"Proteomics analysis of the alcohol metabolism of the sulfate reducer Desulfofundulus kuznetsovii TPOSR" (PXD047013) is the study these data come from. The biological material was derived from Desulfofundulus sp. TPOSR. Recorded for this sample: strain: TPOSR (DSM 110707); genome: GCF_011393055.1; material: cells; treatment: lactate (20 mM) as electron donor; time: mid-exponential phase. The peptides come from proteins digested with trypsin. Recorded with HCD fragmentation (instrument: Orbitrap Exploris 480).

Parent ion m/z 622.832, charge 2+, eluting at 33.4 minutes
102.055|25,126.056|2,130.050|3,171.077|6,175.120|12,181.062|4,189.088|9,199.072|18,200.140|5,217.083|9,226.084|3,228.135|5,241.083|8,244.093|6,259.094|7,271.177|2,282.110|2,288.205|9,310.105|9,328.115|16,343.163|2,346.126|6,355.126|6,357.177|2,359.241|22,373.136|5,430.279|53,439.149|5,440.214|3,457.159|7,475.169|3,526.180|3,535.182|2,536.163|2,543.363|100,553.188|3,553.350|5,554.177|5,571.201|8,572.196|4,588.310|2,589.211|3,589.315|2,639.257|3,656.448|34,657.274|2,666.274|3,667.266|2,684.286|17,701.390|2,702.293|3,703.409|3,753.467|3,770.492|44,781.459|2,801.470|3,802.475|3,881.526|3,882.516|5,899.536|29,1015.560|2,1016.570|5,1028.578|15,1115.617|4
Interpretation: unassigned
Observed mass: 1243.649 Da